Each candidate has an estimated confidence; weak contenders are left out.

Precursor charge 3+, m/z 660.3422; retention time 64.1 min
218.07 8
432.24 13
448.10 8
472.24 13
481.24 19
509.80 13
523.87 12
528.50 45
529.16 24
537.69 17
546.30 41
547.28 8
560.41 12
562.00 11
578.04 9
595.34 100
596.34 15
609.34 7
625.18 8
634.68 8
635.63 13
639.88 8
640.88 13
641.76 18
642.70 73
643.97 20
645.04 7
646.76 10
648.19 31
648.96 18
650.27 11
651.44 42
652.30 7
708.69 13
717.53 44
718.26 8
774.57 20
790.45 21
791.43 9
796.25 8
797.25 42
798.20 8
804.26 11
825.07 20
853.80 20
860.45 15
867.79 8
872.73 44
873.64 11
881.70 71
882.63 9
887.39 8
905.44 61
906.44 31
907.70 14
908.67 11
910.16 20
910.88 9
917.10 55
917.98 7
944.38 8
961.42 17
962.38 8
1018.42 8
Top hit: YGVKPDAETLDMLNTIAK (confidence 0.99)
Mods: none; Calculated monoisotopic mass: 1978.0081 Da; Error: -1.7 ppm; Backbone bonds with an ion: 12 of 17
Peak assignments: y2 (218.07), y4 (432.24), b4 (448.10), b9-H2O++ (472.24), b9++ (481.24), y9++ (509.80), b10++ (537.69), y5 (546.30), y5 iso1 (547.28), y10++ (560.41), b11++ (595.34), y11++ (625.18), b13++ (717.53), y13++ (718.26), b14++ (774.57), y7 (790.45), y7 iso1 (791.43), b15++ (825.07), b8 (860.45), b16++ (881.70), y8-H2O (887.39), y8 (905.44), y8 iso1 (906.44), b17++ (917.10), b9-NH3 (944.38), b9 (961.42), b9 iso1 (962.38), y9 (1018.42)

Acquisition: enzyme=trypsin. Fragmentation was done with CID. Expect fragment mass errors of up to 0.5 m/z.